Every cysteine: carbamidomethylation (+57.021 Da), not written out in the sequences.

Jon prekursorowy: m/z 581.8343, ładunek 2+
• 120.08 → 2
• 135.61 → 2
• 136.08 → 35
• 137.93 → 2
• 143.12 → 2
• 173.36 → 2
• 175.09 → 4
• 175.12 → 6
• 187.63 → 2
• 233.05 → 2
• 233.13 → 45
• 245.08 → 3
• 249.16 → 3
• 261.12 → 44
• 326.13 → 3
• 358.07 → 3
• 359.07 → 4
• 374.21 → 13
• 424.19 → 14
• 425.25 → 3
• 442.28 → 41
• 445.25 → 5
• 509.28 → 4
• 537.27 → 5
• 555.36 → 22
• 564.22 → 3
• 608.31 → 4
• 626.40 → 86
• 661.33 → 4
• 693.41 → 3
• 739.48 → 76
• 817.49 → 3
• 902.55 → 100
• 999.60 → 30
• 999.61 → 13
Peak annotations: 175.12 is y1; 442.28 is y4; 555.36 is y5; 626.40 is y6; 739.48 is y7; 902.55 is y8; 999.60 is y9; 261.12 is b2; 424.19 is b3; 537.27 is b4; 608.31 is b5; 425.25 is y4-NH3; 233.13 is a2; 509.28 is a4; 374.21 is int(PYL); 445.25 is int(PYLA); 136.08 is immonium Y
Top hit: YPYLAIPAVR (0.99)
Calculated monoisotopic mass: 1161.6546 Da | Cleavages seen: 7 of 9 | Source protein: DnaJ homolog subfamily C member 13 isoform X1 (LOC113505489, A0A7E5WT66) | Residues: 1236-1245 | Protein's organism: Trichoplusia ni | Neutral mass: 1161.654 Da | Residues whose order the peaks leave open: P7-V9

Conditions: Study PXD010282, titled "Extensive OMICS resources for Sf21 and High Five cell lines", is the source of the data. Species in the dataset: Spodoptera frugiperda and Trichoplusia ni. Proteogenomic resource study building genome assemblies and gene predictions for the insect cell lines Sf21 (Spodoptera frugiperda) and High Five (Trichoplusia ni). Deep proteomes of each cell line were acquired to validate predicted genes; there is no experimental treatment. Experimental condition: strain: High Five; material: cells; extract: tryptic peptides, high pH reversed-phase prefractionated; method: MaxQuant Andromeda peak list, HCD FTMS. The protease here was trypsin. Where isotope peaks gave a fragment's charge, it was converted to its singly charged m/z.